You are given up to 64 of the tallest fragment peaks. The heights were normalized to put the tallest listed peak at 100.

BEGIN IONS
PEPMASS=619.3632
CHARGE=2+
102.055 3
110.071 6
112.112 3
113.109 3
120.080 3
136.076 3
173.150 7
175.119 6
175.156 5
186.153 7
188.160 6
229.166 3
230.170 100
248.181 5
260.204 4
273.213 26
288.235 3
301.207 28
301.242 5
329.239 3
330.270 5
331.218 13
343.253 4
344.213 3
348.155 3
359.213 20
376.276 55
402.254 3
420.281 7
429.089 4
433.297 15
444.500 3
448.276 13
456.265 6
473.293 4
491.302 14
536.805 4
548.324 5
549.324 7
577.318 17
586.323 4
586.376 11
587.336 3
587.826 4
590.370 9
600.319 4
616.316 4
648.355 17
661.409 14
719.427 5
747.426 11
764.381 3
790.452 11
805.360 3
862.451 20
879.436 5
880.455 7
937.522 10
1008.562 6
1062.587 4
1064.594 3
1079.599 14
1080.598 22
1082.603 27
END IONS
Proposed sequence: [TMT6plex]-AFEAVDK[TMT6plex] (0.99)
Elemental formula: C51[13C]8H94N10[15N]2O16
Precursor error: -0.1 ppm
Matched intensity: 58%
Organism: Rattus norvegicus
Observed mass: 1236.712 Da
Order taken from the database: none
Identified fragments: y1 +K[TMT6plex] at 376.276; y2 +D at 491.302; y3 +V at 590.370; y4 +A at 661.409; y5 +E at 790.452; y6 +F at 937.522; b1 +[TMT6plex]-A at 301.207; b2 +F at 448.276; b3 +E at 577.318; b4 +A at 648.355; b5 +V at 747.426; b6 +D at 862.451; y2-H2O at 473.293; a1 at 273.213; a2 at 420.281; a3 at 549.324; a5 at 719.427; int(FEA) at 348.155; imm(E) at 102.055; imm(F) at 120.080; cleaved tag at 230.170

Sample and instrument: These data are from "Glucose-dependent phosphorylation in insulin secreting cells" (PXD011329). Material from Rattus norvegicus was analysed. Recorded for this sample: strain: INS-1E; material: cell lysate; medium: Krebs-Ringer bicarbonate HEPES buffer; multiplexed conditions: high glucose 16.7 mM and low glucose 2.5 mM at 5, 30 and 60 min. For digestion, trypsin was used. Instrument of acquisition: LTQ Orbitrap Elite.